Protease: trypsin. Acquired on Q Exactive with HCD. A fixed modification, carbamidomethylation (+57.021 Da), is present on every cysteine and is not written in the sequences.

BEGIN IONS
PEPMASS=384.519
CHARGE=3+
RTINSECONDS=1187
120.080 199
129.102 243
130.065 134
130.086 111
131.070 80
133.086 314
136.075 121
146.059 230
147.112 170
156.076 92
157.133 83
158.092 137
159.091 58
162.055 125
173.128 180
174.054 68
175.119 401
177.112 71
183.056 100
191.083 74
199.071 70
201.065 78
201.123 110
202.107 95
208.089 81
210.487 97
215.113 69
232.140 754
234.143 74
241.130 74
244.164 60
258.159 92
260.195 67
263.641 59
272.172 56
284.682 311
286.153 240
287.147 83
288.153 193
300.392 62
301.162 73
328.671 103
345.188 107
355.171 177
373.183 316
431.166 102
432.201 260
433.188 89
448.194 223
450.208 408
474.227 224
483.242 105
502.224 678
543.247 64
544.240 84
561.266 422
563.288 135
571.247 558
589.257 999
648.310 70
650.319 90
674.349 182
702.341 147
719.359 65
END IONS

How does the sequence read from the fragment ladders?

The neutral mass of the precursor (m/z 384.519, 3+) is 1150.535 Da.

y ions: C-terminus first, starting mass water plus a proton (19.018):
y1 175.119: +156.101 = R
y2 232.140: +57.021 = G
y? 450.208: +218.068 = possibly A + M(+15.99), or M + S
y? 563.288: +113.080 = L/I
y? 650.319: +87.031 = S
MH+ exceeds the last y ion by 501.22, corresponding to an unresolved gap

b series, read from the N-terminus, starting from a proton (1.007):
b2 286.153: +285.146 = possibly E + R, or V + W
b3 373.183: +87.030 = S
b4 502.224: +129.041 = E
b5 589.257: +87.033 = S
b6 702.341: +113.084 = L/I
From: last b ion; to: whole peptide (MH+ - H2O); difference: 431.19 = an unresolved gap

Reading, N- to C-terminus: <gap 285.146>SESL<gap 218.068>GR (unresolved stretches are given as masses). Mass does not tell L from I, so L stands for either.

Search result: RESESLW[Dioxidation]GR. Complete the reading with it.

Gap 285.146 -> RE (285.144)
Gap 218.068 -> W[Dioxidation] (218.069)
Total: 1150.537 Da calculated, 1150.535 Da from the precursor.

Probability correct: 90%
Interpreted peaks: {"175.119": "y1", "232.140": "y2", "450.208": "y3", "563.288": "y4", "650.319": "y5", "286.153": "b2", "373.183": "b3", "502.224": "b4", "589.257": "b5", "702.341": "b6", "158.092": "y1-NH3", "215.113": "y2-NH3", "432.201": "y3-H2O", "355.171": "b3-H2O", "571.247": "b5-H2O", "345.188": "a3", "474.227": "a4", "561.266": "a5", "674.349": "a6", "173.128": "internal SL-CO", "201.123": "internal SL", "159.091": "Imm-W"}